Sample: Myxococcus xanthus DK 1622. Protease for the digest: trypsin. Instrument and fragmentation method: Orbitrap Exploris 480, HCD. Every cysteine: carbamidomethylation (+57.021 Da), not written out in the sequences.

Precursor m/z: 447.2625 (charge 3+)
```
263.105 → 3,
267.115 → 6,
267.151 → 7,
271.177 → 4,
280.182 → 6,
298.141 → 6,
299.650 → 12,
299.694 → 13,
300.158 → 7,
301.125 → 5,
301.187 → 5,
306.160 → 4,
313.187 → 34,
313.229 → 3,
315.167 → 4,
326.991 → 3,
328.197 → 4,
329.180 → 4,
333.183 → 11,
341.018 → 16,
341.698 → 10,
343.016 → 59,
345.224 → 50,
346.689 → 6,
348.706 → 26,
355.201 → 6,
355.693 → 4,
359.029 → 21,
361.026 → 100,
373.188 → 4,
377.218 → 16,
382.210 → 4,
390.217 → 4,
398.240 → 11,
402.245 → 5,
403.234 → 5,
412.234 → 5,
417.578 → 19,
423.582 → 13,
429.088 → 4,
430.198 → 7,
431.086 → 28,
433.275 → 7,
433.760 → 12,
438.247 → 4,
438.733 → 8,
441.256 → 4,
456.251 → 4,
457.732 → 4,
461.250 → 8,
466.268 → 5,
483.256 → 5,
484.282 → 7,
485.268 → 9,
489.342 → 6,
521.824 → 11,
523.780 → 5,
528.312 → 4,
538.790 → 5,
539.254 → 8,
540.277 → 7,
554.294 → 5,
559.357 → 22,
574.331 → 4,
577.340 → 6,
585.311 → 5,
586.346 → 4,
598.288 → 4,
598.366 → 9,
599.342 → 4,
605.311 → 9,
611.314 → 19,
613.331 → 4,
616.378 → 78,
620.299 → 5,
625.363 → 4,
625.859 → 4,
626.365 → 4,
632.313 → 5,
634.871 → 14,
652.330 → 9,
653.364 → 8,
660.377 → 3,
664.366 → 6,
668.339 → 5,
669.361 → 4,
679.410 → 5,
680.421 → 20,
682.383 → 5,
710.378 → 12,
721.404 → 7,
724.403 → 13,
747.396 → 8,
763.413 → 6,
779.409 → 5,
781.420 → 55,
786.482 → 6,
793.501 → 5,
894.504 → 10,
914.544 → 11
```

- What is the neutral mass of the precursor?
  It is 1338.766 Da, since (m/z − 1.00728) × 3 gives that value.

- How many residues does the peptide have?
  Its length is 14 residues.

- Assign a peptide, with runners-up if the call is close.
  APEKGAGLGLTVAR (confidence 0.99)

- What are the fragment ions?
  616.378 (y6); 781.420 (b9); 345.224 (y3); 559.357 (y5); 611.314 (b7); 634.871 (y13(2+)); 724.403 (b8); 423.582 (y13(3+)); 914.544 (y10); 521.824 (y11(2+)); 894.504 (b10); 598.366 (y6-18); 540.277 (PEKGAG internal); 786.482 (y8); 280.182 (y5(2+)); 298.141 (b3); 355.201 (PEK internal); 763.413 (b9-18); 577.340 (y12-18(2+)); 483.256 (b5); 554.294 (b6); 382.210 (b9-18(2+)); 271.177 (y5-18(2+)); 328.197 (y3-17); 574.331 (b13-18(2+)); 306.160 (b7(2+)); 586.346 (y12(2+)); 441.256 (parent-18(3+)); 315.167 (EKG internal); 626.365 (y13-18(2+) isotope); 625.859 (y13-18(2+))